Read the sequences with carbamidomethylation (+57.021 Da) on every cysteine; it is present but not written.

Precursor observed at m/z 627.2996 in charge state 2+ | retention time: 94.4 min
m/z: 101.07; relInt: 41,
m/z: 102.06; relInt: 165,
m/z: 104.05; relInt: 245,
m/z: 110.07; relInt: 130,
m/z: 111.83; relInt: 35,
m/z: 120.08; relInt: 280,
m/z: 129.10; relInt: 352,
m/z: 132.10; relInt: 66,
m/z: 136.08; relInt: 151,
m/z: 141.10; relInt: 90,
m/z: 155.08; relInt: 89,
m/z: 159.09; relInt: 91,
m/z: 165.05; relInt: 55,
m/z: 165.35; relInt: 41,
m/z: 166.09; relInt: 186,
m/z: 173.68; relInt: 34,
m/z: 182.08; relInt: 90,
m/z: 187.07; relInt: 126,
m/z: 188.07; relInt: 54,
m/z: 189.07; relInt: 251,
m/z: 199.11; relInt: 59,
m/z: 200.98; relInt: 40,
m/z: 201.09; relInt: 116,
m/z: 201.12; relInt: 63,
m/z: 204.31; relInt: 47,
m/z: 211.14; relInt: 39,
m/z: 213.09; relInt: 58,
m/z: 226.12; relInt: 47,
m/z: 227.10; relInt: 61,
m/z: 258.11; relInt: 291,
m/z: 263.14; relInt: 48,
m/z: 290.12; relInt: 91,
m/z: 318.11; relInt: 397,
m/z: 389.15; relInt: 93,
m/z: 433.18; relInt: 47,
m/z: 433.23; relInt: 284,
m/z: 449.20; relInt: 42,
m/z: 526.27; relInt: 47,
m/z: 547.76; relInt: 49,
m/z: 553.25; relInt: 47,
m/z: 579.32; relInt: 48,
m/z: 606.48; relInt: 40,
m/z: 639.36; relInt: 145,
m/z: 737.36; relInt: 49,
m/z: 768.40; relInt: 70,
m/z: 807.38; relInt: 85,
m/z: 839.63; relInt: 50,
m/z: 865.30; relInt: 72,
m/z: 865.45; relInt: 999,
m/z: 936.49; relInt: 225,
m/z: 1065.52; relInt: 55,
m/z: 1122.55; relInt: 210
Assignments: 166.09 y1 +F, 526.27 y4 +RGF, 639.36 y5 +L, 768.40 y6 +E, 865.45 y7 +P, 433.23 y7(2+), 936.49 y8 +A, 1065.52 y9 +E, 1122.55 y10 +G, 189.07 b2 +MG, 318.11 b3 +E, 389.15 b4 +A, 290.12 a3, 187.07 internal GE, 199.11 internal PE-28, 201.09 internal EA, 227.10 internal PE, 258.11 internal GEA, 102.06 Imm-E, 104.05 Imm-M, 120.08 Imm-F
Peptide: MGEAPELRGFF (99%)
Calculated monoisotopic mass: 1252.5910 Da; Precursor mass error: -5.1 ppm; Share of listed intensity explained: 67%; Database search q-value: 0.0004; Organism: Homo sapiens; Order taken from the database: R8-F10

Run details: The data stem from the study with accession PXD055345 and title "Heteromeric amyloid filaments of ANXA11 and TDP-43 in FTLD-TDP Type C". Organism of origin: Homo sapiens. The proteins underwent chymotrypsin digestion. Peptides were fragmented with HCD and the spectra were recorded on Q Exactive Plus.